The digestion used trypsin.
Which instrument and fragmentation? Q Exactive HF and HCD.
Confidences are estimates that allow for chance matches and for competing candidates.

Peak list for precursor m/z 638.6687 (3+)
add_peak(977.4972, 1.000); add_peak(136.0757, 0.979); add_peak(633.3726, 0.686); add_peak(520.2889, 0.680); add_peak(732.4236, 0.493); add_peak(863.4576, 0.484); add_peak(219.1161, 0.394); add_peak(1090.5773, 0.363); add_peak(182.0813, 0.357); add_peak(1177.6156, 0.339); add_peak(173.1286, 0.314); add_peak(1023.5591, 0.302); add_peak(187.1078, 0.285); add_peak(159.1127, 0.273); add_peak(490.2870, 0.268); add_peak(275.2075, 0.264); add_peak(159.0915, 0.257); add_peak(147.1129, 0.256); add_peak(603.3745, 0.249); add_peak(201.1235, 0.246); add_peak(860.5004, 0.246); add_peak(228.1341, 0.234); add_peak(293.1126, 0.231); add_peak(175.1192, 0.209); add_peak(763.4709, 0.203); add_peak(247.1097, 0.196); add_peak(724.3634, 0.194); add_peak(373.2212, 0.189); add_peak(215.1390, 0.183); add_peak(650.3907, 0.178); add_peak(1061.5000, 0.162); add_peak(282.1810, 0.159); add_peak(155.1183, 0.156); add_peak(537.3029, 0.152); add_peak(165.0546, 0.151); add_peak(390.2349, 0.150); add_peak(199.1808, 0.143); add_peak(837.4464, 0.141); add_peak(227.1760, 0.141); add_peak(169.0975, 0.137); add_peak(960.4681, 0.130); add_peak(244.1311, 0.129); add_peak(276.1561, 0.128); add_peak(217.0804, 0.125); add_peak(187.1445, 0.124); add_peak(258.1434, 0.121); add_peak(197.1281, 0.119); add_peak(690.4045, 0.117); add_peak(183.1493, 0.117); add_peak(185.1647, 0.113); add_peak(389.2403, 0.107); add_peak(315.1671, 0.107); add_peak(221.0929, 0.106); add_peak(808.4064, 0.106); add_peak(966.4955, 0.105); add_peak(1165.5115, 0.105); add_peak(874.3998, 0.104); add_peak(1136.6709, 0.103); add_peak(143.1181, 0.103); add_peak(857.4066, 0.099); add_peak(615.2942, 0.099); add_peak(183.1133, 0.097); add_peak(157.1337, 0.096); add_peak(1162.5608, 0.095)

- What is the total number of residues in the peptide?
  16 residues in total.

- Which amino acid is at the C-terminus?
  K, that is, lysine.

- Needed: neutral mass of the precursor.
  1912.984 Da, which is the difference m/z − 1.00728 multiplied by 3.

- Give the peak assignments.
  y1	147.11
y2	275.21
y3	390.23
y4	537.30
y5	650.39
y6	763.47
y9	1136.67
b2	247.11
y3-17^2	187.11
b2-64	183.11
a2	219.12
immonium Y	136.08

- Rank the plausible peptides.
  M(ox)VSELDSPYILLFDKK
Confidence: 99%
Runners-up: none

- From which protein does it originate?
  Chaperonin GroEL (groEL, A0ABY0TZC6, Maribacter dokdonensis), residues 211 to 226.

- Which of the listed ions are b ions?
  b2.

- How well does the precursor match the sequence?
  Since the calculated m/z is 638.6691, the error works out to -0.7 ppm.

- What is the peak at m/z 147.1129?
  m/z 147.1129 corresponds to y1, i.e. the last residue (K), charge 1+.